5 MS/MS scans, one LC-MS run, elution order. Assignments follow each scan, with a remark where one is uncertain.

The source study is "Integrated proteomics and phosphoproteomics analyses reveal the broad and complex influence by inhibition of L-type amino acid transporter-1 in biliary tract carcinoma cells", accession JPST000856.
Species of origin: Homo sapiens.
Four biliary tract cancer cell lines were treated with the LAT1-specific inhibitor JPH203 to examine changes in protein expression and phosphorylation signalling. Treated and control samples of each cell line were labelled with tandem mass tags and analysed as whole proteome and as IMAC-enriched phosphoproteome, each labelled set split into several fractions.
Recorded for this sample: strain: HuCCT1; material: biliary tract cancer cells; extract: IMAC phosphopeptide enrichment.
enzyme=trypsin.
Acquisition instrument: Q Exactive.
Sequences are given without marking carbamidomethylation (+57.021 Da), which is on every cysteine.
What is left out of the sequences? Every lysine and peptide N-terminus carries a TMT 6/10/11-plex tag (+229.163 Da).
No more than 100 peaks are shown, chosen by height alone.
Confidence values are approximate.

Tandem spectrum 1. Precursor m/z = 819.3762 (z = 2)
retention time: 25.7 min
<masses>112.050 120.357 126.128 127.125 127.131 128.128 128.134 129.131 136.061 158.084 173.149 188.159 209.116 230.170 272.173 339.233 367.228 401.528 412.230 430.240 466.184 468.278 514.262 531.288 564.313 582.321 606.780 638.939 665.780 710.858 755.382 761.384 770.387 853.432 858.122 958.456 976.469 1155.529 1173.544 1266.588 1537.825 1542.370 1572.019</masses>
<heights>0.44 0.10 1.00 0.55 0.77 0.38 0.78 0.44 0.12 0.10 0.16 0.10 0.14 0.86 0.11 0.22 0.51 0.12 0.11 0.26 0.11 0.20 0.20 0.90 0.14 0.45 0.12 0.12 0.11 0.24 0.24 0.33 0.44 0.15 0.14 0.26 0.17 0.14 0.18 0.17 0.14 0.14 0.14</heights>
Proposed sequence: HTNPSSSS(+79.97)PGTRT (prob. 85%) / HTNPSSS(+79.97)SPGTRT (prob. 5%)
Too few site-determining ions to place the modification firmly.
Molecular formula: C60[13C]4H106N20[15N]O27P
Bond coverage: 5 of 12
Species: Homo sapiens
What each peak is for the leading candidate: 126.13 reporter ion, 127.13 reporter ion, 127.13 reporter ion, 128.13 reporter ion, 128.13 reporter ion, 129.13 reporter ion, 230.17 intact tag, 339.23 a1, 367.23 b1, 412.23 PGTR internal, 468.28 b2, 514.26 y5-NH3, 531.29 y5, 564.31 b3-H2O, 582.32 b3, 710.86 b12-H3PO4²⁺, 770.39 precursor-H3PO4²⁺, 853.43 b6, 958.46 y10-H3PO4, 1173.54 y12-H3PO4

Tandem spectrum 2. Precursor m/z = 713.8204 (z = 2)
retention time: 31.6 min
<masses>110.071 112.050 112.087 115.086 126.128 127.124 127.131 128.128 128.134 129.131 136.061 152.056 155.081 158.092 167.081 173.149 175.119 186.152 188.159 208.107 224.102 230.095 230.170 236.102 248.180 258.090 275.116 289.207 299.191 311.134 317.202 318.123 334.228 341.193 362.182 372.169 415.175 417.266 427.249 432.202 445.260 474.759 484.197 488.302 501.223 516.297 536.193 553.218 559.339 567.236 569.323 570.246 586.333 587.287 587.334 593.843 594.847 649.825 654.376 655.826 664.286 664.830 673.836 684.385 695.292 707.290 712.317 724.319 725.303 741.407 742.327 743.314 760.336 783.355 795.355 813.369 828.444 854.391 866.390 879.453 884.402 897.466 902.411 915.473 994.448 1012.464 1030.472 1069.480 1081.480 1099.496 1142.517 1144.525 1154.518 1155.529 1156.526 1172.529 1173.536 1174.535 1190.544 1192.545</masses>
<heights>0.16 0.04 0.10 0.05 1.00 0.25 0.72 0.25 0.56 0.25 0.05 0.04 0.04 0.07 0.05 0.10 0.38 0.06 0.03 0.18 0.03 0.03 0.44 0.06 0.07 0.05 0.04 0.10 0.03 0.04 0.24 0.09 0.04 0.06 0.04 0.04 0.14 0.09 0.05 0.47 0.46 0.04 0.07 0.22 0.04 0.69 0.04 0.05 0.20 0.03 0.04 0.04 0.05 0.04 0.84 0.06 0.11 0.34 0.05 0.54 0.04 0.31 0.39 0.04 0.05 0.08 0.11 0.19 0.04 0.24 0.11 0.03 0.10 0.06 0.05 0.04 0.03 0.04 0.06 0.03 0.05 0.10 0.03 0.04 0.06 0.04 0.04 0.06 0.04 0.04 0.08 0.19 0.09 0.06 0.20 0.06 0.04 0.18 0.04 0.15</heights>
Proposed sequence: SQAAPGSS(+79.97)PCR (prob. 99%)
Molecular formula: C51[13C]4H93N17[15N]O22PS
Bond coverage: 9 of 10
Species: Homo sapiens
What each peak is: 112.09 immonium R-NH3, 126.13 reporter ion, 127.12 reporter ion, 127.13 reporter ion, 128.13 reporter ion, 128.13 reporter ion, 129.13 reporter ion, 155.08 PG internal, 158.09 y1-NH3, 175.12 y1, 230.10 PC-CO internal, 230.17 intact tag, 258.09 PC internal, 289.21 a1, 317.20 b1, 318.12 y2-NH3, 415.18 y3-NH3, 417.27 a2, 427.25 b2-H2O, 432.20 y3, 445.26 b2, 488.30 a3, 501.22 y4-H3PO4, 516.30 b3, 559.34 a4, 569.32 b4-H2O, 587.33 b4, 664.83 precursor-H3PO4²⁺, 684.39 b5, 741.41 b6, 742.33 y7-H3PO4, 813.37 y8-H3PO4, 828.44 b7, 884.40 y9-H3PO4, 897.47 b8-H3PO4, 1012.46 y10-H3PO4

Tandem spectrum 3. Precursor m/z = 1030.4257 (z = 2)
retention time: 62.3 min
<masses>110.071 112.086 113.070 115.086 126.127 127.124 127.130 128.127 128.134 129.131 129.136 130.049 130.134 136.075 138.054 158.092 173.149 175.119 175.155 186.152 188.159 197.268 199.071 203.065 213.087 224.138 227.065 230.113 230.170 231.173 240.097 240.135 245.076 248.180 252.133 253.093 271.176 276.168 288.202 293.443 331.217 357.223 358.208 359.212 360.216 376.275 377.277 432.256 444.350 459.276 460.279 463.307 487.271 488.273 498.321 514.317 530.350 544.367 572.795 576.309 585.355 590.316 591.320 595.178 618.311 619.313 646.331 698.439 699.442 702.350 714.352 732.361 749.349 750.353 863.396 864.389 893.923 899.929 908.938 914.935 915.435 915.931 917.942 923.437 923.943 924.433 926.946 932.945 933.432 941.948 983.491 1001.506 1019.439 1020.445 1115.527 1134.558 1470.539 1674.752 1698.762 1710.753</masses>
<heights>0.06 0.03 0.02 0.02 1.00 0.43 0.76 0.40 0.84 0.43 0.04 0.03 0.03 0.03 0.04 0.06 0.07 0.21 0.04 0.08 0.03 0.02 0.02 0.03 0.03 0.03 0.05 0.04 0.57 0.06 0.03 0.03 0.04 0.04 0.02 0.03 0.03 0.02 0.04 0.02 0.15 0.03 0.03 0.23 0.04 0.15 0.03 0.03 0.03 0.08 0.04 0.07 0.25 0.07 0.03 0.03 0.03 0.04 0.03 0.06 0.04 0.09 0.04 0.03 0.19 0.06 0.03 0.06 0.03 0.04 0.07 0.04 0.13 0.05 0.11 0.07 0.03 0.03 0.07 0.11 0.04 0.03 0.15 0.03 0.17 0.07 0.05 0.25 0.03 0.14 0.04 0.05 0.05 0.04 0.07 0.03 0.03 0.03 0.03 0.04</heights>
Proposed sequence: EQMMNS(+79.97)SIS(+79.97)SGSGSLR (prob. 30%) / EQMMNS(+79.97)SISS(+79.97)GSGSLR (prob. 25%) / EQMMNSS(+79.97)IS(+79.97)SGSGSLR (prob. 20%) / EQMMNSS(+79.97)ISS(+79.97)GSGSLR (prob. 20%)
Too few site-determining ions to place the modification firmly.
Species: Homo sapiens
What each peak is for the leading candidate: 112.09 immonium R-NH3, 126.13 reporter ion, 127.12 reporter ion, 127.13 reporter ion, 128.13 reporter ion, 128.13 reporter ion, 129.13 reporter ion, 129.14 reporter ion, 130.13 reporter ion, 158.09 y1-NH3, 175.12 y1, 230.17 intact tag, 231.17 intact tag isotope, 271.18 y2-NH3, 288.20 y2, 331.22 a1, 357.22 y3-H2O, 358.21 y3-NH3, 359.21 b1, 360.22 b1 isotope, 432.26 y4, 459.28 a2, 460.28 a2 isotope, 487.27 b2, 488.27 b2 isotope, 576.31 y6, 590.32 a3, 591.32 a3 isotope, 618.31 b3, 619.31 b3 isotope, 732.36 y8-H3PO4, 749.35 b4, 750.35 b4 isotope, 863.40 b5, 1019.44 b7-H3PO4, 1020.45 b7-H3PO4 isotope

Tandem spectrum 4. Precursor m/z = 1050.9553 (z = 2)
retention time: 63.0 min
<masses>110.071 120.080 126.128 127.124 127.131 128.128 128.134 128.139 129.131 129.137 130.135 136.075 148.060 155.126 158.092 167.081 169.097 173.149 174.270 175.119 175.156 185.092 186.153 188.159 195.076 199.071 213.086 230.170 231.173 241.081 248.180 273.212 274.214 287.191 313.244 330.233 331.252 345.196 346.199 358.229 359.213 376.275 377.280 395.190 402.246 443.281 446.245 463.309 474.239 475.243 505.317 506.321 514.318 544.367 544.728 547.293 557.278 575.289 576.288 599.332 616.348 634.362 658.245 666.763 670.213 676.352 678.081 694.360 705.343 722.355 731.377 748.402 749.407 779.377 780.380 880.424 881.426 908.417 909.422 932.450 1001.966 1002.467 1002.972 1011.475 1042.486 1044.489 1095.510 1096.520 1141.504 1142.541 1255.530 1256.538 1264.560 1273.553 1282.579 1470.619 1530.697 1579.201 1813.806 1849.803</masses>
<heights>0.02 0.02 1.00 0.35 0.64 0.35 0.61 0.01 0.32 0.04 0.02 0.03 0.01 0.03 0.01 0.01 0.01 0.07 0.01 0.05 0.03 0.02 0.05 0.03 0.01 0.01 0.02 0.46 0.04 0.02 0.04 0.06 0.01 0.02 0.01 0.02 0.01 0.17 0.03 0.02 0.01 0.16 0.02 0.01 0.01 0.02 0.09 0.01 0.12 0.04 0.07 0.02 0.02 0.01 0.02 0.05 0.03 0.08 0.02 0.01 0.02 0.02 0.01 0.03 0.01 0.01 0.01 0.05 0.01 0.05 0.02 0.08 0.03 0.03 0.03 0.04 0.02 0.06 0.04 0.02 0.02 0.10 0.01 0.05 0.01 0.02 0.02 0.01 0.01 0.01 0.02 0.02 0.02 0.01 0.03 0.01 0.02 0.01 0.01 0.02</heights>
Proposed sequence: DETFGEYS(+79.97)DNEEK (prob. 99%)
Molecular formula: C81[13C]8H132N17[15N]2O37P
Bond coverage: 10 of 12
What each peak is: 120.08 immonium F, 126.13 reporter ion, 127.12 reporter ion, 127.13 reporter ion, 128.13 reporter ion, 128.13 reporter ion, 128.14 reporter ion, 129.13 reporter ion, 129.14 reporter ion, 130.14 reporter ion, 136.08 immonium Y, 230.17 intact tag, 231.17 intact tag isotope, 345.20 b1, 346.20 b1 isotope, 376.28 y1, 377.28 y1 isotope, 446.25 a2, 474.24 b2, 475.24 b2 isotope, 505.32 y2, 506.32 y2 isotope, 547.29 a3, 557.28 b3-H2O, 575.29 b3, 576.29 b3 isotope, 616.35 y3-H2O, 634.36 y3, 694.36 a4, 722.36 b4, 731.38 y4-NH3, 748.40 y4, 749.41 y4 isotope, 779.38 b5, 780.38 b5 isotope, 880.42 a6, 881.43 a6 isotope, 908.42 b6, 909.42 b6 isotope, 932.45 y6-H3PO4, 1001.97 precursor-H3PO4²⁺, 1095.51 y7-H3PO4, 1096.52 y7-H3PO4 isotope, 1255.53 b9-H3PO4, 1256.54 b9-H3PO4 isotope

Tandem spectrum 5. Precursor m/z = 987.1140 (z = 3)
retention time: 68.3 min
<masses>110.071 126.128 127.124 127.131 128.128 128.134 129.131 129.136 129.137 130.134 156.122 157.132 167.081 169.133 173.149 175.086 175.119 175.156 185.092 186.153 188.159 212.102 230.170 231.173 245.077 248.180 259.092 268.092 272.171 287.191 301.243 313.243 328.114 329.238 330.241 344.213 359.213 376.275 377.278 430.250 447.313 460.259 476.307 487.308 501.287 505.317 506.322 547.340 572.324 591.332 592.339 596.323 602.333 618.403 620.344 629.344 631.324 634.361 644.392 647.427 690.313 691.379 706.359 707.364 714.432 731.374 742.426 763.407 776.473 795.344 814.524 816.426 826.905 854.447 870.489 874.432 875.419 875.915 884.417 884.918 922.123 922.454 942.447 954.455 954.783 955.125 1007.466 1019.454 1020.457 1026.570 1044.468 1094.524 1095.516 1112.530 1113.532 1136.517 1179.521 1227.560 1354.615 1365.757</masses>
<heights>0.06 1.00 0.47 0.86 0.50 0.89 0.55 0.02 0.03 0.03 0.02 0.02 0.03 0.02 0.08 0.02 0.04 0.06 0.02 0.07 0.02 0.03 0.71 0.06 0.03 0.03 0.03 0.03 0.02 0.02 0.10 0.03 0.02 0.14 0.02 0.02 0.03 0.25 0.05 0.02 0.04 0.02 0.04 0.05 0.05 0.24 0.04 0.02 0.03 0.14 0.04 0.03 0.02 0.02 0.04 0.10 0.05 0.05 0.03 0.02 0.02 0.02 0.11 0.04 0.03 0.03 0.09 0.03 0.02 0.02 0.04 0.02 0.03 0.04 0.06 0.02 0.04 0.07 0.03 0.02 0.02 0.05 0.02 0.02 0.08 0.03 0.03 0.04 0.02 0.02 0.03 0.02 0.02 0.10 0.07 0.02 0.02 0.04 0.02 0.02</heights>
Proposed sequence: VFDDES(+79.97)DEKEDEEYADEK (prob. 99%)
Molecular formula: C115[13C]12H191N23[15N]3O52P
Bond coverage: 11 of 17
Species: Homo sapiens
What each peak is: 126.13 reporter ion, 127.12 reporter ion, 127.13 reporter ion, 128.13 reporter ion, 128.13 reporter ion, 129.13 reporter ion, 129.14 reporter ion, 129.14 reporter ion, 130.13 reporter ion, 230.17 intact tag, 231.17 intact tag isotope, 301.24 a1, 329.24 b1, 330.24 b1 isotope, 376.28 y1, 377.28 y1 isotope, 476.31 b2, 487.31 y2-H2O, 505.32 y2, 506.32 y2 isotope, 591.33 b3, 592.34 b3 isotope, 602.33 y3-H2O, 620.34 y3, 691.38 y4, 706.36 b4, 707.36 b4 isotope, 731.37 DEKE internal, 854.45 y5, 875.42 b11-H3PO4²⁺, 875.92 b11-H3PO4²⁺ isotope, 954.46 precursor-H3PO4³⁺, 1019.45 b7-H3PO4, 1020.46 b7-H3PO4 isotope, 1094.52 y7-H2O, 1112.53 y7, 1113.53 y7 isotope, 1227.56 y8